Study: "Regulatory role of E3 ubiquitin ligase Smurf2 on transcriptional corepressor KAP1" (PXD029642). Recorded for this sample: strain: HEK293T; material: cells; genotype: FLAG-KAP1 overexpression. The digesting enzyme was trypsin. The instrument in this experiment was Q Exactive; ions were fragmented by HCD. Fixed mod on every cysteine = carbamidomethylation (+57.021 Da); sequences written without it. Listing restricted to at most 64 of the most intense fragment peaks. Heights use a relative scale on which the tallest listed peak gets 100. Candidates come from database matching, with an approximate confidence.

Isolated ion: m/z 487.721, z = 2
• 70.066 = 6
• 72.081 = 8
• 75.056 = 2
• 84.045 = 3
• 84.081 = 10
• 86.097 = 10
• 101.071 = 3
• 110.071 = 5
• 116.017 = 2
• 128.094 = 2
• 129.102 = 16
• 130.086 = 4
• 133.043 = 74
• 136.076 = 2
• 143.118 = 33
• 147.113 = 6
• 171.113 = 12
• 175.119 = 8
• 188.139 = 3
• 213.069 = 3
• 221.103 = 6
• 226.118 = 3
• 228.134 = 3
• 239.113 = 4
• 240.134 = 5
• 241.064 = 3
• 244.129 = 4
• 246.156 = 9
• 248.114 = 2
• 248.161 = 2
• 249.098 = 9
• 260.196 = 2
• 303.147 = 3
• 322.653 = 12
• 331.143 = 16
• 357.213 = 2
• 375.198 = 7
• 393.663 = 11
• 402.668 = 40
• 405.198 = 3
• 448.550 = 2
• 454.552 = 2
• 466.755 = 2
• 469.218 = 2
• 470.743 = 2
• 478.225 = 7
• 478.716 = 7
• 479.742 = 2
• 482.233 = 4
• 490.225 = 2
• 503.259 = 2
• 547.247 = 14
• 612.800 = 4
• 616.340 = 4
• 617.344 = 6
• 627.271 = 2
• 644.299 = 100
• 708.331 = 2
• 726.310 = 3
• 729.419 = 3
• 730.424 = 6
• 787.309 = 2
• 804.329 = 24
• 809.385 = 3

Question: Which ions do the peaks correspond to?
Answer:
y1 +R	175.119
y2 +A	246.156
y3 +E	375.198
y4 +D	490.225
y5 +G	547.247
y6 +P	644.299
y6²⁺	322.653
y7 +C	804.329
y7²⁺	402.668
b2 +GI	171.113
b3 +C	331.143
y6-NH3	627.271
y7-NH3	787.309
y7-H2O²⁺	393.663
a2	143.118
a3	303.147
parent-H2O²⁺	478.716
immonium P	70.066
immonium E-H2O	84.045
immonium L/I	86.097
immonium C(cam)	133.043

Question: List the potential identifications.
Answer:
- GICPGDEAR (0.99)

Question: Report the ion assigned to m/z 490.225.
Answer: Ion y4 is the peak at m/z 490.225: the last 4 residues (DEAR), charge 1+.